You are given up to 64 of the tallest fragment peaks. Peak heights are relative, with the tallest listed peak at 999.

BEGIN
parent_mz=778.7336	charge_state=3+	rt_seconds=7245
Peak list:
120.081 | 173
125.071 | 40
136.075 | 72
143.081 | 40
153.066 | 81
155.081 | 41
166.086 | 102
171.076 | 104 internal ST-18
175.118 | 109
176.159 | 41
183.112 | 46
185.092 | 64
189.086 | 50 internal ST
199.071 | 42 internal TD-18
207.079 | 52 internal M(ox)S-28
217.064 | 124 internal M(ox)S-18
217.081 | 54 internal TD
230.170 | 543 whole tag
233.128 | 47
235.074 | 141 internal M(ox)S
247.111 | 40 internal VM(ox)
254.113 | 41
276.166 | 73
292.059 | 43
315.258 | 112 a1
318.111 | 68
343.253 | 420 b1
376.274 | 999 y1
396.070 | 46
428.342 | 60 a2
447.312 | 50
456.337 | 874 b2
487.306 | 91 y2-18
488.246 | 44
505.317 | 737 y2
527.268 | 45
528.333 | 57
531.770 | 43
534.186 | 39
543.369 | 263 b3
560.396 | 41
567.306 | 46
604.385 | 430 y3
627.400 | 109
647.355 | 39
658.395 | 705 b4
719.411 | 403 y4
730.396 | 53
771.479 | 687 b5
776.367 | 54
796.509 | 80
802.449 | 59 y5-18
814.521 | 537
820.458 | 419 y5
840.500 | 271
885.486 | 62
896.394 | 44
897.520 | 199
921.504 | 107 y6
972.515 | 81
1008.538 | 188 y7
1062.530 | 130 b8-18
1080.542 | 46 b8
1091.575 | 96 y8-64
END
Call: (tmt)-LLSDLC(triox)GTVM(ox)STTDVEK(tmt)
P(correct): 85%
Mods: a TMT 6/10/11-plex tag on the N-terminus, trioxidation on C6, oxidation on M10 and a TMT 6/10/11-plex tag on K17 | Bond coverage: 13 of 16 | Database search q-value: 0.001 | Species: Homo sapiens | Observed mass: 2333.179 Da

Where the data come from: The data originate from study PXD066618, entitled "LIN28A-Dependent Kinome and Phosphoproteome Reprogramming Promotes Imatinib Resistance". Sample: Homo sapiens. The protein sample was treated with trypsin for digestion. Which instrument and fragmentation? Q Exactive Plus and HCD.